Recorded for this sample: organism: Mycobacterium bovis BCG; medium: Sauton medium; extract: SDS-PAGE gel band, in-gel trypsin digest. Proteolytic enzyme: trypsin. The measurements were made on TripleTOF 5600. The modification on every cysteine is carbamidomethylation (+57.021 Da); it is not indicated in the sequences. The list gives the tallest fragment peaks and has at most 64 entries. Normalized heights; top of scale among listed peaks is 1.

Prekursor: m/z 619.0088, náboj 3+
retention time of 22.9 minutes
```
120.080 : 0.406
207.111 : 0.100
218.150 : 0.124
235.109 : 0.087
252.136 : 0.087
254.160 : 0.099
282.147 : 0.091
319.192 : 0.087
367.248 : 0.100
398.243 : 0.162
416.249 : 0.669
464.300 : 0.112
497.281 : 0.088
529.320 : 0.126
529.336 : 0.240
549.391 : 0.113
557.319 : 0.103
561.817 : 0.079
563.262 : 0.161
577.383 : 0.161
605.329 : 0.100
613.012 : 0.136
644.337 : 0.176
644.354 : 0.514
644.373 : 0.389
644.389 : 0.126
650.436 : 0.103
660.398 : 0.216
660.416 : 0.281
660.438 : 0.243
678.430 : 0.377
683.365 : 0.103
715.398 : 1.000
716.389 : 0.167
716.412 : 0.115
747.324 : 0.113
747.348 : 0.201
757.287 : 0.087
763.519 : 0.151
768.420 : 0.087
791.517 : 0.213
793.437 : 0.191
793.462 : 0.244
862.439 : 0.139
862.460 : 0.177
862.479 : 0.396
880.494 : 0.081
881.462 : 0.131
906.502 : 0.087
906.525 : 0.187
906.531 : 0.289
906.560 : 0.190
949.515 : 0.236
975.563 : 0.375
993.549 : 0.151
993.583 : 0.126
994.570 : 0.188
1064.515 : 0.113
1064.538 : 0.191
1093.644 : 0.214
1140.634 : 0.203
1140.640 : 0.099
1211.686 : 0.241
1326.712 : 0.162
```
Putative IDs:
* LPRPLTLDSFADLPTAK - highly likely
Elemental formula: C85H139N21O25
Calculated monoisotopic mass: 1854.0251 Da
Precursor mass error: -11.1 ppm
Share of listed intensity explained: 61%
Bonds covered: 13 of 16
Neutral mass: 1854.005 Da
Order not fixed by the main ion series: L1-R3, A16-K17
Peaks accounted for:
immonium F 120.08
int. SF-CO 207.11
y2 218.15
int. SF 235.11
int. PR 254.16
y3 319.19
b3 367.25
y4-H2O 398.24
y4 416.25
b4 464.30
b9++ 497.28
y5 529.34
a5 549.39
b10-H2O++ 561.82
b5 577.38
parent-H2O+++ 613.01
y6 644.35
a6 650.44
b6-H2O 660.42
b6 678.43
y7 715.40
a7 763.52
b7 791.52
y8 862.46
y16-H2O++ 862.48
b8 906.53
y9 949.52
b9-H2O 975.56
b9 993.58
y10 1064.52
b10 1140.64
b11 1211.69
b12 1326.71